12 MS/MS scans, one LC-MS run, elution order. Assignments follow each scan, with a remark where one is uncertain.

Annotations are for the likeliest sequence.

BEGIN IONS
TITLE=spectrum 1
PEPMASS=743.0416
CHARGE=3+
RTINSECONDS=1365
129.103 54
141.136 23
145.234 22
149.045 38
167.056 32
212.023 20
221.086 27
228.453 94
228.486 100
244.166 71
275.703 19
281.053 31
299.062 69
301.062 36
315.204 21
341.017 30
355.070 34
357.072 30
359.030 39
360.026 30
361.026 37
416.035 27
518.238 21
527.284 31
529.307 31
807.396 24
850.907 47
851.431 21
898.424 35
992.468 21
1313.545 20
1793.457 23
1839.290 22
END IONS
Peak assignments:
m/z 244.166: y2 +PK
m/z 315.204: y3 +A
m/z 527.284: y5 +PD
m/z 898.424: y10
m/z 518.238: y11^2+ +H
m/z 807.396: y16^2+
m/z 850.907: b16^2+
m/z 992.468: b19^2+ +PDA
m/z 129.103: y1-H2O
Call: KELDKHQLEAHGAGGEPDAPK (prob. 90%)
Error: +0.0 ppm

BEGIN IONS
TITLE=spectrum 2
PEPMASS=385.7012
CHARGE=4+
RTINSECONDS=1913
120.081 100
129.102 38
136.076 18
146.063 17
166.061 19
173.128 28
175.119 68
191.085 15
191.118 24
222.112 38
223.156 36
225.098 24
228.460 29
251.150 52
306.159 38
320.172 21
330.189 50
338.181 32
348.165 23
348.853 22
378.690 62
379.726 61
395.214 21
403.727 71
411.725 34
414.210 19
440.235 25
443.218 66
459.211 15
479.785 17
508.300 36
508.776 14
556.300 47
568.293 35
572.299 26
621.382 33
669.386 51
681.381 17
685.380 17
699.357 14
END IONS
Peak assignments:
m/z 175.119: y1 +R
m/z 440.235: y3 +HQ
m/z 568.293: y4 +Q
m/z 681.381: y5 +I
m/z 191.118: a2
m/z 120.081: immonium F
Call: AFSHTPAFIQHQR (prob. 90%)
Error: +0.9 ppm

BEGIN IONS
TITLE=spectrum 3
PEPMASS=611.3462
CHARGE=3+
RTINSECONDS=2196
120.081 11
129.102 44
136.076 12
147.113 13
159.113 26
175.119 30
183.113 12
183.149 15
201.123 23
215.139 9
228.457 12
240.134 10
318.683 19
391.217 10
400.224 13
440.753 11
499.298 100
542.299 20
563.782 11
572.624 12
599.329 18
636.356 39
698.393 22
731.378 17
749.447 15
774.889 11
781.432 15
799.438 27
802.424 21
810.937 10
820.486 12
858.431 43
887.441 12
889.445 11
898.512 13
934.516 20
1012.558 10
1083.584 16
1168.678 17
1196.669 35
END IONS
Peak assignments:
m/z 175.119: y1 +R
m/z 499.298: y5
m/z 636.356: y6 +H
m/z 318.683: y6^2+
m/z 749.447: y7 +L
m/z 820.486: y8 +A
m/z 934.516: y9 +N
m/z 542.299: b5
m/z 599.329: b6 +G
m/z 698.393: b7 +V
m/z 799.438: b8 +T
m/z 400.224: b8^2+
m/z 898.512: b9 +V
m/z 1012.558: b10 +N
m/z 1083.584: b11 +A
m/z 1196.669: b12 +L
m/z 781.432: b8-H2O
m/z 391.217: b8-H2O^2+
m/z 440.753: b9-H2O^2+
m/z 1168.678: a12
m/z 183.113: int(VT-H2O)
m/z 201.123: int(VT)
Call: RLQGSGVTVNALHPGVAR (prob. 99%)
Error: -0.5 ppm

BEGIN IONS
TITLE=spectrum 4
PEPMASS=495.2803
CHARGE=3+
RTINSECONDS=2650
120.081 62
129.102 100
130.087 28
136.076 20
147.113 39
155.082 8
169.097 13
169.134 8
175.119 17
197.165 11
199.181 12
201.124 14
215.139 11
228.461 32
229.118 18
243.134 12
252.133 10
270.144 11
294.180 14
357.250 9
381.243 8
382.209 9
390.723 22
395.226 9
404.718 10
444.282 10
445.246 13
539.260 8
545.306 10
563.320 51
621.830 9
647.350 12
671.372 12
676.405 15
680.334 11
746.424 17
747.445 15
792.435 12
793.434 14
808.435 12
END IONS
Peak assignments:
m/z 147.113: y1 +K
m/z 294.180: y2 +F
m/z 395.226: y3 +T
m/z 563.320: y5 +PA
m/z 676.405: y6 +L
m/z 621.830: y11^2+
m/z 671.372: b6
m/z 808.435: b7 +H
m/z 404.718: b7^2+
m/z 545.306: b10^2+ +LPA
m/z 129.102: y1-H2O
m/z 130.087: y1-NH3
m/z 169.134: b3-H2O^2+
m/z 252.133: int(PAT-H2O)
m/z 270.144: int(PAT)
m/z 120.081: immonium F
Call: KLLDNSHLPATFK (prob. 99%)
Error: -0.3 ppm

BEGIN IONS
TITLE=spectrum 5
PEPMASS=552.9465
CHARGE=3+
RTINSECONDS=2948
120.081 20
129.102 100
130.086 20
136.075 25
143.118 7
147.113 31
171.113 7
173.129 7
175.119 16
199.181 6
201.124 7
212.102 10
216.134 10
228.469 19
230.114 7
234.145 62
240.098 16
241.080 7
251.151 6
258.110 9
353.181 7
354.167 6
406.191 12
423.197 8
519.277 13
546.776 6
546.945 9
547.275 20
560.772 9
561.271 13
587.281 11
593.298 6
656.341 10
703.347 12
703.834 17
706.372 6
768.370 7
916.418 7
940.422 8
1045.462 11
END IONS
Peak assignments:
m/z 147.113: y1 +K
m/z 234.145: y2 +S
m/z 406.191: y4 +GD
m/z 519.277: y5 +L
m/z 656.341: y6 +H
m/z 916.418: y8 +ME
m/z 1045.462: y9 +E
m/z 587.281: y10^2+ +K
m/z 258.110: b2 +QE
m/z 129.102: y1-H2O
m/z 130.086: y1-NH3
m/z 216.134: y2-H2O
m/z 240.098: b2-H2O
m/z 241.080: b2-NH3
m/z 353.181: b3-H2O
m/z 354.167: b3-NH3
m/z 560.772: b9-H2O^2+
m/z 561.271: b9-NH3^2+
m/z 703.347: b12-H2O^2+
m/z 703.834: b12-NH3^2+
m/z 230.114: a2
m/z 546.945: p-H2O^3+
m/z 547.275: p-NH3^3+
m/z 143.118: int(LG-CO)
m/z 171.113: int(LG)
m/z 251.151: int(HL)
m/z 423.197: int(HLGD)
Call: QEILKEMEHLGDSK (prob. 99%)
Error: -0.7 ppm

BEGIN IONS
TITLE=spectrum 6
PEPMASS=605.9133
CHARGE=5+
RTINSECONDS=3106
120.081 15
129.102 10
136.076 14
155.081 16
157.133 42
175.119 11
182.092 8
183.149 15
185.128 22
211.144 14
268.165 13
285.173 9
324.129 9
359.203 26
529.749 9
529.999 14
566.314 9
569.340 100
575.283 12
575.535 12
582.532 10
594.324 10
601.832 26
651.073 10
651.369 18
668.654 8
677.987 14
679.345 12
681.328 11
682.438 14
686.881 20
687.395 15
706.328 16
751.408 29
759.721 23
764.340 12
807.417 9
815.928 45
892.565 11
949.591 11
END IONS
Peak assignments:
m/z 175.119: y1 +R
m/z 359.203: y3 +PS
m/z 569.340: y5 +PL
m/z 285.173: y5^2+
m/z 892.565: y8 +PLL
m/z 759.721: y21^3+
m/z 182.092: b2-H2O
m/z 594.324: b6-H2O
m/z 575.283: b11-H2O^2+
m/z 268.165: int(GPL)
m/z 324.129: int(GEH)
m/z 120.081: immonium F
m/z 136.076: immonium Y
Call: QAILGEHPSSFRHDGYGSHGPLLPLPSR (prob. 90%)
Error: -0.6 ppm

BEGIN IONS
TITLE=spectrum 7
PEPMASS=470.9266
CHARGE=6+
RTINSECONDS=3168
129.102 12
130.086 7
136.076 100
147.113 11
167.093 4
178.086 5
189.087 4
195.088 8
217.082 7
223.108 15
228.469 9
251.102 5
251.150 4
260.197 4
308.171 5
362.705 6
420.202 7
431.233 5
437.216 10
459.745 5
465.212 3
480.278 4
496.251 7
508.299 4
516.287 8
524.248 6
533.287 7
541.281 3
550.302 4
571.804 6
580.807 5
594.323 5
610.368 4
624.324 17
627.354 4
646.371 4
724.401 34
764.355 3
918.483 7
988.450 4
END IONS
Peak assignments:
m/z 610.368: y5
m/z 251.150: b2 +IH
m/z 550.302: b5 +IGE
m/z 308.171: int(HIG)
m/z 437.216: int(HIGE)
m/z 136.076: immonium Y
Call: IHIGENPYKNADGLIAHAAPKPPQLR (prob. 60%) / other (prob. 40%)
Another precursor seems to contribute: YSELGHPFGYLK (3+), giving y1 147.113, b2 251.102, y2 260.197, y4 480.278, y5 627.354, y6 724.401, y8 918.483, b9 988.450

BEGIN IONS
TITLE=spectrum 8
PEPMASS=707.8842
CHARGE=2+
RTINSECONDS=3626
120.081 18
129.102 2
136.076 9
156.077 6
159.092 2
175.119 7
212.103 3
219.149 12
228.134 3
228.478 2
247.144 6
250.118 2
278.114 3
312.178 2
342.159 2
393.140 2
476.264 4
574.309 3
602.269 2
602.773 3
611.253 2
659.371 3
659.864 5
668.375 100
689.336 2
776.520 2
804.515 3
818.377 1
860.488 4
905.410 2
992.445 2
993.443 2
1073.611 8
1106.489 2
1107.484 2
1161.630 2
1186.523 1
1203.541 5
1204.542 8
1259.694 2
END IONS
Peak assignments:
m/z 156.077: y1 +H
m/z 342.159: y2 +W
m/z 611.253: y5 +PGD
m/z 804.515: b8
m/z 1073.611: b11 +PGD
m/z 1259.694: b12 +W
m/z 776.520: a8
m/z 159.092: immonium W
Call: RPAGPLVLPGDWH (prob. 90%)
Error: +1.5 ppm
Another precursor seems to contribute: FVINYDYPNSSEDYVHR (3+), giving y1 175.119, b2 247.144, y2 312.178, y4 574.309, y5 689.336, y6 818.377, y7 905.410, y8 992.445, y9 1106.489, y10 1203.541

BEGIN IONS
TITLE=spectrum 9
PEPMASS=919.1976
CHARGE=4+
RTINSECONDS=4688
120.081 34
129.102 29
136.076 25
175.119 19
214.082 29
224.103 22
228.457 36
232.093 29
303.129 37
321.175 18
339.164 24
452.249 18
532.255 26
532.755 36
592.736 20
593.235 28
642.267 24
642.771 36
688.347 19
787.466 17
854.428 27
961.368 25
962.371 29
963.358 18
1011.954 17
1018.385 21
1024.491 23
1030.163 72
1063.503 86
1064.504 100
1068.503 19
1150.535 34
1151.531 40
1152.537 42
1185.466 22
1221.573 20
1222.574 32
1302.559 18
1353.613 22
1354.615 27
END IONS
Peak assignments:
m/z 321.175: y3 +SSK
m/z 854.428: y8
m/z 1030.163: y29^3+
m/z 232.093: b3 +SSG
m/z 303.129: b4 +A
m/z 129.102: y1-H2O
m/z 214.082: b3-H2O
m/z 120.081: immonium F
Call: SSGALGLPPSLLGAKDTEHEESSNDDLVDFSALSSK (prob. 60%) / other (prob. 40%)

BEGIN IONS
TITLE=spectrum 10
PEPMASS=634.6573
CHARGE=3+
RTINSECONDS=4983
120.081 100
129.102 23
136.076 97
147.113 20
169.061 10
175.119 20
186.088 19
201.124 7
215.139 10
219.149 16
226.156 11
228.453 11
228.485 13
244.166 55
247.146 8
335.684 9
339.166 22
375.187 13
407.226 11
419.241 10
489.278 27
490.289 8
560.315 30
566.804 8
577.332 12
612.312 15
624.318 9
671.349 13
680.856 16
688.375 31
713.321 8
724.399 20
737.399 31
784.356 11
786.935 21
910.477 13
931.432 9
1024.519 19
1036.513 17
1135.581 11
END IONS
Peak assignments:
m/z 147.113: y1 +K
m/z 244.166: y2 +P
m/z 407.226: y3 +Y
m/z 1036.513: y8
m/z 1135.581: y9 +V
m/z 186.088: b2 +QG
m/z 129.102: y1-H2O
m/z 226.156: y2-H2O
m/z 169.061: b2-NH3
m/z 612.312: b6-H2O
m/z 375.187: b7-H2O^2+
m/z 219.149: int(VF-CO)
m/z 247.146: int(VF)
m/z 419.241: int(PALH)
m/z 120.081: immonium F
m/z 136.076: immonium Y
Call: QGYPALHVFSTFFYPK (prob. 90%)
Error: -0.6 ppm

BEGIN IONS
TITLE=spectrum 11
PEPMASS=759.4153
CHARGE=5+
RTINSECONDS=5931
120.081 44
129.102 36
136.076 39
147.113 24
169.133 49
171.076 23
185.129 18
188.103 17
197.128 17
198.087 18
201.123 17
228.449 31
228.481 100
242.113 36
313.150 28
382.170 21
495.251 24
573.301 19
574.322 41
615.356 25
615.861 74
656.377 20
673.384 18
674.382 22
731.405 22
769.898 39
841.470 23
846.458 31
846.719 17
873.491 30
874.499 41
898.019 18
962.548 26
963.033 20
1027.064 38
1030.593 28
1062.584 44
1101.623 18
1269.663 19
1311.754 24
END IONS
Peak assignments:
m/z 147.113: y1 +K
m/z 1101.623: y9
m/z 1311.754: y11 +PL
m/z 656.377: y11^2+
m/z 841.470: y14^2+ +QNK
m/z 898.019: y15^2+ +L
m/z 962.548: y16^2+ +E
m/z 1027.064: y17^2+ +E
m/z 1062.584: y18^2+ +A
m/z 1269.663: y22^2+
m/z 313.150: b3 +QSP
m/z 129.102: y1-H2O
m/z 198.087: b2-H2O
m/z 769.898: b16-H2O^2+
m/z 188.103: a2
Call: QSPVPILHGAAALADDLAEELQNKPLNSEIRELLK (prob. 90%)
Error: -0.5 ppm

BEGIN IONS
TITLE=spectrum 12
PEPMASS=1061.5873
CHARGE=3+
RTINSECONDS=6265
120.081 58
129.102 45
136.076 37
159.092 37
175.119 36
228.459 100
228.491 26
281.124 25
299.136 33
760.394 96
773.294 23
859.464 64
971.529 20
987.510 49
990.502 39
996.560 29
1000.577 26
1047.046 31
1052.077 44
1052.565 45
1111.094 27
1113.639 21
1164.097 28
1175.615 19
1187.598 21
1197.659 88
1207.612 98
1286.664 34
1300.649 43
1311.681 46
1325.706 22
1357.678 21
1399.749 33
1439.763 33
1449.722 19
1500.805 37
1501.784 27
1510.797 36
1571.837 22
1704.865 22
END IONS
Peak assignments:
m/z 175.119: y1 +R
m/z 1000.577: y9
m/z 1500.805: y15
m/z 1571.837: y16 +A
m/z 971.529: b8
m/z 1187.598: b10 +TD
m/z 1286.664: b11 +V
m/z 1399.749: b12 +I
m/z 1439.763: b28-NH3^2+
Call: KLLELMENTDVIIVAGGDGTLQEVVTGVLR (prob. 90%)
Error: +4.2 ppm

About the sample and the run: The biological source of the sample is Homo sapiens. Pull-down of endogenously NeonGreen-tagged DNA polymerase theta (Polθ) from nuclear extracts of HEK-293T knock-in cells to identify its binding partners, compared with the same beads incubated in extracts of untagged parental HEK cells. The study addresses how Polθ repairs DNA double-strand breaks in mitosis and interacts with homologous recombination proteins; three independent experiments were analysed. Recorded for this sample: strain: HEK-293T; material: nuclear extract; extract: mNeonGreen-Trap immunoprecipitation. Digestion was done with trypsin. Data were collected with HCD fragmentation on Orbitrap Exploris 480.